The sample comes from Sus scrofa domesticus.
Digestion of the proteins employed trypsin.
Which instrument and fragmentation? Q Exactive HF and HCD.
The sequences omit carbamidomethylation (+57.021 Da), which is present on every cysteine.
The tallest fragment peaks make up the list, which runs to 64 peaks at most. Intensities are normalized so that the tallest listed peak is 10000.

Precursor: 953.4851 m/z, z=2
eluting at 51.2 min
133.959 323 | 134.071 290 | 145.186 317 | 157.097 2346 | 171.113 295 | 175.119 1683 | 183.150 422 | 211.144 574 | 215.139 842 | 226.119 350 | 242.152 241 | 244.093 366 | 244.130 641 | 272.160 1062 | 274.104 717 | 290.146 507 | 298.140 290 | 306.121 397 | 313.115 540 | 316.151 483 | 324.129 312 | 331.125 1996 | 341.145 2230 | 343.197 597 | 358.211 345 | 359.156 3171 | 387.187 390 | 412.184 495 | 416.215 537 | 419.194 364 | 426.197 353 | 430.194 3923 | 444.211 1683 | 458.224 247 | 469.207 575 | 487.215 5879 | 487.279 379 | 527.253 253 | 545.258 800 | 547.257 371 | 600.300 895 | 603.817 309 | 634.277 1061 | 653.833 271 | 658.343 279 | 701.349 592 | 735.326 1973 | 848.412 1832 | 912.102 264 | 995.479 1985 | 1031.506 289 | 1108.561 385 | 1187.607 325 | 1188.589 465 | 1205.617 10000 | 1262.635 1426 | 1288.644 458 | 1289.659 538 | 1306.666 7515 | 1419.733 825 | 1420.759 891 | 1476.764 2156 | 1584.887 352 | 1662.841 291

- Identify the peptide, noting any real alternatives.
  (+43.01)-LSDAGITPLFLTSQEDR (confidence 0.90)

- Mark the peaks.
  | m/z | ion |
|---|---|
| 175.119 | y1 +R |
| 290.146 | y2 +D |
| 419.194 | y3 +E |
| 634.277 | y5 +SQ |
| 735.326 | y6 +T |
| 848.412 | y7 +L |
| 995.479 | y8 +F |
| 1108.561 | y9 +L |
| 1205.617 | y10 +P |
| 1306.666 | y11 +T |
| 653.833 | y11^2 |
| 1419.733 | y12 +I |
| 1476.764 | y13 +G |
| 1662.841 | y15 +DA |
| 157.097 | b1 +(+43.01)-L |
| 244.130 | b2 +S |
| 359.156 | b3 +D |
| 430.194 | b4 +A |
| 487.215 | b5 +G |
| 600.300 | b6 +I |
| 701.349 | b7 +T |
| 1187.607 | y10-H2O |
| 1188.589 | y10-NH3 |
| 1288.644 | y11-H2O |
| 226.119 | b2-H2O |
| 341.145 | b3-H2O |
| 412.184 | b4-H2O |
| 469.207 | b5-H2O |
| 171.113 | int(GI) |
| 183.150 | int(PL-CO) |
| 211.144 | int(PL) |
| 215.139 | int(IT) |
| 242.152 | int(AGI) |
| 244.093 | int(DAG) |
| 272.160 | int(GIT) |
| 274.104 | int(SDA) |
| 331.125 | int(SDAG) |
| 343.197 | int(AGIT) |
| 358.211 | int(PLF) |
| 1289.659 | y11-H2O+i |

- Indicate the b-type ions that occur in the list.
  b1, b2, b3, b4, b5, b6 and b7.

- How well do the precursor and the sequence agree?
  +4.0 ppm, based on a calculated m/z of 953.4813.

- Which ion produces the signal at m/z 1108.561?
  The ion y9 gives the peak at m/z 1108.561; it corresponds to the last 9 residues (LFLTSQEDR), charge 1+.